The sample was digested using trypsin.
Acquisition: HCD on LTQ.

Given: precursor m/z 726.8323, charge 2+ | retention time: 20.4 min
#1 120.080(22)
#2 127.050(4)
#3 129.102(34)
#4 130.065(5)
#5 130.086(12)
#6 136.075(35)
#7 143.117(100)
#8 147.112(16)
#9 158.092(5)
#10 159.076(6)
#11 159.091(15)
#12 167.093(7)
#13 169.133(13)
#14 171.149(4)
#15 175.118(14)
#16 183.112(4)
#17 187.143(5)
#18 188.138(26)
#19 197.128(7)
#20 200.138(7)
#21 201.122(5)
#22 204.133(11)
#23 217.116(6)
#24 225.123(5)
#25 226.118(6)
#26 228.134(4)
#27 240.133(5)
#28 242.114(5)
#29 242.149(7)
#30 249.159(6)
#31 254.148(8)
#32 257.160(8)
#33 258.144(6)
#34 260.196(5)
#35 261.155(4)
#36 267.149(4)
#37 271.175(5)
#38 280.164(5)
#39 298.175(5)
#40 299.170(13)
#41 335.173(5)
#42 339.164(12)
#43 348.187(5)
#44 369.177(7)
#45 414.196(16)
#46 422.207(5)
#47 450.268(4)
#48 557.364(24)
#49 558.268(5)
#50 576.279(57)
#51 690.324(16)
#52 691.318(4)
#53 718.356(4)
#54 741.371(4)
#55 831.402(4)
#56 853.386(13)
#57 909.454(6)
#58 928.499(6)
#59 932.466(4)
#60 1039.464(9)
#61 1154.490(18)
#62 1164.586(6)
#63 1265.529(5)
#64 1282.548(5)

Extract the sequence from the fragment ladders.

Since the precursor at m/z 726.8323 has charge 2+, its neutral mass is 1451.650 Da.

y ladder, starting at 19.018 for water plus a proton, read from the C-terminus:
y1 147.112: +128.094 = K
y2 204.133: +57.021 = G
y3 335.173: +131.040 = M
y4 422.207: +87.034 = S
y6 576.279: +154.072 = possibly G + P
y7 690.324: +114.045 = N
y8 853.386: +163.062 = Y
y9 1039.464: +186.078 = W
y10 1154.490: +115.026 = D
y11 1282.548: +128.058 = Q
Last y -> MH+ (whole peptide): 170.11 = L/I with the terminal +57.02

b ladder, read from the N-terminal end, beginning with a proton (1.007):
b? 299.170: +298.163 = residues not identified by this step
b? 414.196: +115.026 = D

From these steps alone: [Carbamidomethyl]-LQDWYN<gap 154.072>SMGK. L stands for leucine or isoleucine, which have the same mass.

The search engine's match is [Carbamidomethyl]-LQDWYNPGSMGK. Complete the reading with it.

Gap 154.072 -> PG (154.074)
Whole peptide: calculated 1451.650 Da, measured 1451.650.

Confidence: 0.90
Identified fragments: 129.102 = y1-18 | 130.086 = y1-17 | 136.075 = Y immonium | 143.117 = a1 | 147.112 = y1 | 159.091 = W immonium | 204.133 = y2 | 242.114 = PGS internal | 271.175 = a2 | 299.170 = b2 | 335.173 = y3 | 414.196 = b3 | 422.207 = y4 | 558.268 = y6-18 | 576.279 = y6 | 690.324 = y7 | 853.386 = y8 | 1039.464 = y9 | 1154.490 = y10 | 1265.529 = y11-17 | 1282.548 = y11